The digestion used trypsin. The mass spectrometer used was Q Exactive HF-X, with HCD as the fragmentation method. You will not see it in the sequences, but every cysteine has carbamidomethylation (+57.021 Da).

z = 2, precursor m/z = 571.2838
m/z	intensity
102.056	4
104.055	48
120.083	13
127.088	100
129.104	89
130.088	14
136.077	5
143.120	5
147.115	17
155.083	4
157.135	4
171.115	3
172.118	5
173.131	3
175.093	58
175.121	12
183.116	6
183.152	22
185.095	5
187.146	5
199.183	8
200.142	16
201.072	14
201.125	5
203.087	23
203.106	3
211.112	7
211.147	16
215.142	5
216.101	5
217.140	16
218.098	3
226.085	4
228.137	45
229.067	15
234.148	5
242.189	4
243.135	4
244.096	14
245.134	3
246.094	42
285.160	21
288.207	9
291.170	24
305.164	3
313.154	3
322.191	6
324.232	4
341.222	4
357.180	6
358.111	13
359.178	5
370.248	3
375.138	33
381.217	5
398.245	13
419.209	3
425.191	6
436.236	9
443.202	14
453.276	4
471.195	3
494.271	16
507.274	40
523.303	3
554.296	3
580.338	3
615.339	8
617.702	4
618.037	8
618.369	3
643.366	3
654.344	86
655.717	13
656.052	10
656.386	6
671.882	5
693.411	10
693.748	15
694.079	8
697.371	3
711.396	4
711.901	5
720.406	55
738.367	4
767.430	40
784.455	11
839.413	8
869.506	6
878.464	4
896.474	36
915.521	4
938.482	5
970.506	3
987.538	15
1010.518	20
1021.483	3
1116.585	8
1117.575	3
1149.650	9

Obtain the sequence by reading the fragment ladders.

The neutral mass of the precursor (m/z 571.2838, 2+) is 1140.553 Da.

y ladder as read from the C-terminus, with water plus a proton (19.018) as the base:
y1 175.121: +156.103 = R
y2 322.191: +147.070 = F
y3 436.236: +114.045 = N
y4 507.274: +71.038 = A
y5 654.344: +147.070 = F
y6 767.430: +113.086 = L/I
y7 896.474: +129.044 = E
y8 1010.518: +114.044 = N
Going from the last y ion to the whole peptide (MH+): 131.04 = M

For the b series, read from the N-terminus and start from a proton (1.007):
b2 246.094: +245.087 = possibly M + N
b3 375.138: +129.044 = E

Record: peptide MNELFANFR, matched; mass 1140.539 Da, calculated. These steps cannot tell L from I.

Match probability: 99%
Ions assigned:
  102.056 immonium E
  104.055 immonium M
  120.083 immonium F
  175.121 y1
  218.098 a2
  229.067 b2-NH3
  246.094 b2
  305.164 y2-NH3
  322.191 y2
  357.180 internal NEL
  358.111 b3-NH3
  375.138 b3
  419.209 y3-NH3
  436.236 y3
  471.195 b4-NH3
  507.274 y4
  654.344 y5
  767.430 y6
  878.464 y7-H2O
  896.474 y7
  1010.518 y8